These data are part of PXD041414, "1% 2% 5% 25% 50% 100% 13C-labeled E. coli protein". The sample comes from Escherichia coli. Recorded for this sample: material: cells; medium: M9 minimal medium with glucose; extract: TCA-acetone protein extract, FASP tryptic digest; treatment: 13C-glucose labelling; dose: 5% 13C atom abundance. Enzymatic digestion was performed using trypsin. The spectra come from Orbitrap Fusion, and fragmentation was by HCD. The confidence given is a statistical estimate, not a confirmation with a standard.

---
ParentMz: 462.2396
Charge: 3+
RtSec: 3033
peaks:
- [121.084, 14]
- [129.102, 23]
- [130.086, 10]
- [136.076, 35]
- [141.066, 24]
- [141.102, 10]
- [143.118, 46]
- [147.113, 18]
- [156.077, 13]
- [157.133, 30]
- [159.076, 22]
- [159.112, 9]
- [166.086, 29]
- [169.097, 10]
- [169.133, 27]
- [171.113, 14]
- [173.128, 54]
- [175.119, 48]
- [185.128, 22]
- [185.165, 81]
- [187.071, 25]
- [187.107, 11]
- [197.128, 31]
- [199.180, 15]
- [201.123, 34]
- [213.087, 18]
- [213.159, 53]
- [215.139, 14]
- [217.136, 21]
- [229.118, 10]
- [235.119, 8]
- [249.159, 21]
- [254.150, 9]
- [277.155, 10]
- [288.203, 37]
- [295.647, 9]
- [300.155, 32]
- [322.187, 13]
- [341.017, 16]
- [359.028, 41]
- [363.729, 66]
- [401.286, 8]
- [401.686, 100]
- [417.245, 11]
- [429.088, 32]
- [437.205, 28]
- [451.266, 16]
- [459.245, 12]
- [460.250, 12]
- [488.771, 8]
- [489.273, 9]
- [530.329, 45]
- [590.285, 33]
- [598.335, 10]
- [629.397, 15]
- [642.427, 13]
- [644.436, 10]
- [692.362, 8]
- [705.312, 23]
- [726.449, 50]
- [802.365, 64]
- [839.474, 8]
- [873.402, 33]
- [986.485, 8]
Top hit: ADIVIAPDMHFR
Certainty: high
Modified residues: none | Elemental formula: C62H97N17O17S | Calculated mass: 1383.6969 Da | Precursor error: +0.0 ppm | Share of listed intensity explained: 28% | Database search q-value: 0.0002 | Source protein: HTH-type transcriptional regulator YhaJ (yhaJ, P67661) | Position in protein: 146-157 | Stretches of unproven order: A1-D2
What each peak is: 159.076 [a2]; 175.119 [y1]; 187.071 [b2]; 295.647 [y4²⁺]; 300.155 [b3]; 322.187 [y2]; 401.686 [y6²⁺]; 437.205 [y7²⁺]; 459.245 [y3]; 590.285 [y4]; 705.312 [y5]; 802.365 [y6]; 873.402 [y7]; 986.485 [y8]